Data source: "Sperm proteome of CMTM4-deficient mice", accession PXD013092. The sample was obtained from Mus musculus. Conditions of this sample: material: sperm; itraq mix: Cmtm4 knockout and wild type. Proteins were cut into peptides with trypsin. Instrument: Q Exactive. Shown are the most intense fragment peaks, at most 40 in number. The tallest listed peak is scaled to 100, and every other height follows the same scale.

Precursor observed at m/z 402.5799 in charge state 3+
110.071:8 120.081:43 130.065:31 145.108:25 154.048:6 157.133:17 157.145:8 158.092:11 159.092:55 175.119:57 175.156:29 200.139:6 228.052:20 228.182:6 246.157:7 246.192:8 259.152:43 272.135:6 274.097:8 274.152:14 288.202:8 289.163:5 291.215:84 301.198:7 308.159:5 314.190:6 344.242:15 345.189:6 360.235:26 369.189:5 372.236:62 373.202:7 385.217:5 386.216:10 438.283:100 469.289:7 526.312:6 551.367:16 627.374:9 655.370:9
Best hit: [iTRAQ4plex]-NLPWLFK[iTRAQ4plex]
Conf.: 99%
Alternatives: none close
Molecular formula: C55[13C]6H92N12[15N]2O11
Calculated monoisotopic mass: 1204.7212 Da
Matched intensity: 58%
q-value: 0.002
Protein match: Exportin-5 (Xpo5, Q924C1)
Position in protein: 1174-1180
Taxon: Mus musculus
Neutral mass: 1204.718 Da
Order not shown by the fragments: none
Fragment annotation:
110.071 8 ?
120.081 43 immonium F
130.065 31 ?
145.108 25 cleaved tag
154.048 6 ?
157.133 17 ?
157.145 8 ?
158.092 11 ?
159.092 55 immonium W
175.119 57 ?
175.156 29 ?
200.139 6 ?
228.052 20 ?
228.182 6 ?
246.157 7 ?
246.192 8 ?
259.152 43 b1
272.135 6 ?
274.097 8 ?
274.152 14 ?
288.202 8 ?
289.163 5 ?
291.215 84 y1
301.198 7 ?
308.159 5 ?
314.190 6 ?
344.242 15 a2
345.189 6 ?
360.235 26 ?
369.189 5 ?
372.236 62 b2
373.202 7 ?
385.217 5 ?
386.216 10 ?
438.283 100 y2
469.289 7 b3
526.312 6 ?
551.367 16 y3
627.374 9 a4
655.370 9 b4